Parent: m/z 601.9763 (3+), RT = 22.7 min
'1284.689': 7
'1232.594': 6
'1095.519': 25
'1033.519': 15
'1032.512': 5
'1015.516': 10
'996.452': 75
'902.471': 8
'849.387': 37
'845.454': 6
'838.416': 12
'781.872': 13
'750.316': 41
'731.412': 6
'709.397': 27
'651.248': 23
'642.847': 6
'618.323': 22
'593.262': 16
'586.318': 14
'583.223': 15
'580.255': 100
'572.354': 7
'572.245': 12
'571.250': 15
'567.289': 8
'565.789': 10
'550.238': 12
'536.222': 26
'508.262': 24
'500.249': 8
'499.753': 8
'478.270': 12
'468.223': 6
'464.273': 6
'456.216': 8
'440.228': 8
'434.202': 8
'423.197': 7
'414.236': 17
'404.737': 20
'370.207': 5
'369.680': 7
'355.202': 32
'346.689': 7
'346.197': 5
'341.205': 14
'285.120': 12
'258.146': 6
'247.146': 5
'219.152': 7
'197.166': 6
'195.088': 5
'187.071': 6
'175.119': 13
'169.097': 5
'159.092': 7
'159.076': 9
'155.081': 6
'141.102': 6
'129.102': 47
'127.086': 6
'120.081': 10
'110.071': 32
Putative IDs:
1. KLGATTHVFVVDC[Carbamidomethyl]SNR (99%)
Modified residues: carbamidomethylation on C13; Elemental formula: C77H126N24O24S; Monoisotopic mass: 1802.9098 Da; Error: -1.5 ppm; Share of listed intensity explained: 44%; Bonds covered: 10 of 15; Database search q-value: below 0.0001; Protein match: 17beta-estradiol 17-dehydrogenase (HSD17B13, Q29RS1); Protein positions: 82-97; Protein's organism: Bos taurus; Residues whose order the peaks leave open: G3-T6, C13-N15
Peak identities:
175.119 → y1
536.222 → y4
651.248 → y5
750.316 → y6
849.387 → y7
996.452 → y8
1095.519 → y9
1232.594 → y10
781.872 → y14^2+
838.416 → y15^2+
709.397 → b7
355.202 → b7^2+
404.737 → b8^2+
478.270 → b9^2+
141.102 → b3-H2O^2+
346.197 → b7-H2O^2+
346.689 → b7-NH3^2+
247.146 → internal VF
110.071 → H immonium
120.081 → F immonium

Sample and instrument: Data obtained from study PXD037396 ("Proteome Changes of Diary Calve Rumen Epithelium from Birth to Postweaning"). Sample source (organism): Bos taurus. Experimental condition: strain: Holstein; material: rumen epithelium. The sample was digested using trypsin. These are HCD spectra acquired on Q Exactive HF.